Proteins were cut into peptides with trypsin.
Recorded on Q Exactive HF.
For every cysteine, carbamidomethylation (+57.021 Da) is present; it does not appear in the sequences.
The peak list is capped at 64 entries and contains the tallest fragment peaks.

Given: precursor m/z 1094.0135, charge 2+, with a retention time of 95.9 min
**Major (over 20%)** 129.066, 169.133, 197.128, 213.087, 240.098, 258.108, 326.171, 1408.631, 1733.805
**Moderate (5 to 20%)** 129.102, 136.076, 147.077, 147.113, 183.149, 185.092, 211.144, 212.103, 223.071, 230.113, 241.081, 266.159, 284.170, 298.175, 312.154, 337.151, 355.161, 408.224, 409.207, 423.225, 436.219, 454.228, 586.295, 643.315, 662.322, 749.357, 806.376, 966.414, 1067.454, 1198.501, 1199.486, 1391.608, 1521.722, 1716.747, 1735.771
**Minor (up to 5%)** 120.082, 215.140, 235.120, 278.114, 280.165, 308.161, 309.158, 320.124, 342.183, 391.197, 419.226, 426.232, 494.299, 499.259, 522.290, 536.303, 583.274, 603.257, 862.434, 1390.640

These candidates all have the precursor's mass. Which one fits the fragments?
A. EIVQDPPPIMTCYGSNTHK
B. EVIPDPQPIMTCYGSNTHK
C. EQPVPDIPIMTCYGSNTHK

Select C (EQPVPDIPIMTCYGSNTHK). Ion matches (b and y): 10 for A, 10 for B and 15 for C.

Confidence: high
Explained peaks: 129.102 [y1-H2O]; 136.076 [imm(Y)]; 147.113 [y1]; 169.133 [int(PV-CO)]; 183.149 [int(IP-CO)]; 185.092 [int(PD-CO)]; 197.128 [int(PV)]; 211.144 [int(IP)]; 213.087 [int(PD)]; 230.113 [a2]; 240.098 [b2-H2O]; 241.081 [b2-NH3]; 258.108 [b2]; 266.159 [y2-H2O]; 284.170 [y2]; 312.154 [int(VPD)]; 326.171 [int(PDI)]; 337.151 [b3-H2O]; 342.183 [int(PIM)]; 355.161 [b3]; 409.207 [int(PVPD)]; 423.225 [int(PDIP)]; 426.232 [a4]; 436.219 [b4-H2O]; 454.228 [b4]; 499.259 [y4]; 522.290 [int(PVPDI)]; 586.295 [y5]; 643.315 [y6]; 806.376 [y7]; 966.414 [y8]; 1067.454 [y9]; 1198.501 [y10]; 1390.640 [y12-H2O]; 1391.608 [y12-NH3]; 1408.631 [y12]; 1521.722 [y13]; 1716.747 [y15-NH3]; 1733.805 [y15]